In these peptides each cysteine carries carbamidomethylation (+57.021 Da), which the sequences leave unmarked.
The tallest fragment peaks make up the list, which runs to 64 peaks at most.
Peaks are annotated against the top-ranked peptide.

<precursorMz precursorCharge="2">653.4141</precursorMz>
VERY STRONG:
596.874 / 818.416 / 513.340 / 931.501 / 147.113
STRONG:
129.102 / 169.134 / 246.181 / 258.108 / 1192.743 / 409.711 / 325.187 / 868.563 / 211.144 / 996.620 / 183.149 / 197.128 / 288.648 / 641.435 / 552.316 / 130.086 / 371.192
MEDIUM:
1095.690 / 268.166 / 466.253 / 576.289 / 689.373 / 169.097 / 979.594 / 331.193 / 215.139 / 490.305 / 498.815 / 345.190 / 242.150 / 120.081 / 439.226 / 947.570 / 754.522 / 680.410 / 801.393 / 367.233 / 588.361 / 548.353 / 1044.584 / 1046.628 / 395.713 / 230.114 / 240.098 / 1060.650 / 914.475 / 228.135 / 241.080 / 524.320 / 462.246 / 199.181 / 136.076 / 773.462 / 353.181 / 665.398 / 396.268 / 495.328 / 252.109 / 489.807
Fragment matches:
147.113: y1
246.181: y2
513.340: y5
641.435: y6
754.522: y7
868.563: y8
996.620: y9
498.815: y9 2+
1095.690: y10
548.353: y10 2+
1192.743: y11
596.874: y11 2+
211.144: b2
552.316: b5
665.398: b6
1060.650: b10
129.102: y1-H2O
130.086: y1-NH3
979.594: y9-NH3
490.305: y9-NH3 2+
588.361: y11-NH3 2+
183.149: a2
524.320: a5
169.097: internal PA
169.134: internal PV-CO
197.128: internal PV
228.135: internal VQ
268.166: internal PAV
325.187: internal PVQ
367.233: internal PAVV
680.410: internal PVQNLK
Proposed sequence: LPVQNLKPAVVK
Certainty: 99%
PTMs: none | Elemental formula: C61H108N16O15 | Calculated mass: 1304.8180 Da | Matched intensity: 60% | Backbone bonds with an ion: 9 of 11 | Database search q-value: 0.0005 | Peptide ends: one end was not made by the enzyme | Order not fixed by the main ion series: P8-V10

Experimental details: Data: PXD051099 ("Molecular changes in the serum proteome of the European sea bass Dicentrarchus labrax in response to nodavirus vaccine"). The sample was sourced from Dicentrarchus labrax. Recorded for this sample: material: blood serum. The peptides come from proteins digested with trypsin. Measurements were performed with Orbitrap Exploris 480 as the instrument.